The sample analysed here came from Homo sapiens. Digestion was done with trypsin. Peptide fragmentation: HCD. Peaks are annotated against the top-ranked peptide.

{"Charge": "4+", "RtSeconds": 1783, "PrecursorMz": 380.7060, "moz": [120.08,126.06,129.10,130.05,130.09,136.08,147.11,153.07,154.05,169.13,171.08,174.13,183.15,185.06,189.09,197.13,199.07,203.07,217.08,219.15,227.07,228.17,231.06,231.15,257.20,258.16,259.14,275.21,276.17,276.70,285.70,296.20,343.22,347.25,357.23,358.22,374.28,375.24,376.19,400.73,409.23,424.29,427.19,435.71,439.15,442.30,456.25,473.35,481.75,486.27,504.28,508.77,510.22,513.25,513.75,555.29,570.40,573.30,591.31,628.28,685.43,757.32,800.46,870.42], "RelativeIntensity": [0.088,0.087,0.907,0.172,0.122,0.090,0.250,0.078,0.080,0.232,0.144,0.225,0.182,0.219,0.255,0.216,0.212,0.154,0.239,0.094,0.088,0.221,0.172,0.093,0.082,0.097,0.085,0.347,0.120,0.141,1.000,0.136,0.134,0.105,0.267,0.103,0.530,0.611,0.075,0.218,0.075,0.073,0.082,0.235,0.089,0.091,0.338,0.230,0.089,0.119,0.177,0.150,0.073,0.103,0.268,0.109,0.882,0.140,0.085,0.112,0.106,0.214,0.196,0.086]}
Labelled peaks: y1 +K = 147.11; y2 +K = 275.21; y3 +V = 374.28; y4 +V = 473.35; y5 +P = 570.40; y5²⁺ = 285.70; y6 +D = 685.43; y6²⁺ = 343.22; y7 +D = 800.46; y7²⁺ = 400.73; y9²⁺ +SE = 508.77; b2 +KF = 276.17; b3 +V = 375.24; b4 +E = 504.28; b5 +S = 591.31; y1-H2O = 129.10; y1-NH3 = 130.09; y2-H2O = 257.20; y8-H2O²⁺ = 456.25; b2-H2O = 258.16; b2-NH3 = 259.14; b3-H2O = 357.23; b3-NH3 = 358.22; b4-H2O = 486.27; b5-H2O = 573.30; a3 = 347.25; int(PV-CO) = 169.13; int(ES-CO) = 189.09; int(PV) = 197.13; int(ES-H2O) = 199.07; int(DD-CO) = 203.07; int(ES) = 217.08; int(VK) = 228.17; int(DD) = 231.06; int(PVV) = 296.20; int(PVVK) = 424.29; int(DDPV) = 427.19; F immonium = 120.08
Top candidate: KFVESEDDPVVKK (very strong, 99%)
Modifications: none; Formula: C68H110N16O23; Calculated monoisotopic mass: 1518.7930 Da; Precursor mass error: +1.3 ppm; Cleavages seen: 11 of 12; From protein: Cyclin-dependent kinase-like 4 (CDKL4, Q5MAI5); Position in protein: 34-46; Organism: Homo sapiens; Order taken from the database: K1-F2